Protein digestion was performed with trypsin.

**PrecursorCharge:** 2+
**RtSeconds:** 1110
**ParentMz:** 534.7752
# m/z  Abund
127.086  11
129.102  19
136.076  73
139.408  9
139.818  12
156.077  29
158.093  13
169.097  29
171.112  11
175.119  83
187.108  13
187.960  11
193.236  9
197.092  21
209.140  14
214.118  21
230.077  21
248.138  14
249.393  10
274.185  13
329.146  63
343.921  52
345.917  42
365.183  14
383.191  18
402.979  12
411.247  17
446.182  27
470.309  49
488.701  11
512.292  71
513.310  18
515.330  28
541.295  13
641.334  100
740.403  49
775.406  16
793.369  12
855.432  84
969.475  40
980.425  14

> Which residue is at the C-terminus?
Arginine (R).

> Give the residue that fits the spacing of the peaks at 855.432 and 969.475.
A gap of 114.043 fits asparagine (N), residue mass 114.043.

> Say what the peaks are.
175.119	y1 +R
274.185	y2 +V
411.247	y3 +H
512.292	y4 +T
641.334	y5 +E
740.403	y6 +V
855.432	y7 +D
969.475	y8 +N
214.118	b2 +VN
329.146	b3 +D
158.093	y1-17
248.138	y4-17^2
197.092	b2-17
230.077	internal ND

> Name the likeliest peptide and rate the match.
VNDVETHVR, 99%

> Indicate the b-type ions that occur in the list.
b2 and b3.

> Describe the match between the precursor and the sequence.
The error is -0.1 ppm relative to the theoretical m/z of 534.7753.

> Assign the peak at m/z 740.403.
Peak at m/z 740.403, assigned y6: the last 6 residues (VETHVR), charge 1+.

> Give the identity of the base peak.
m/z 641.334 corresponds to y5, i.e. the last 5 residues (ETHVR), charge 1+.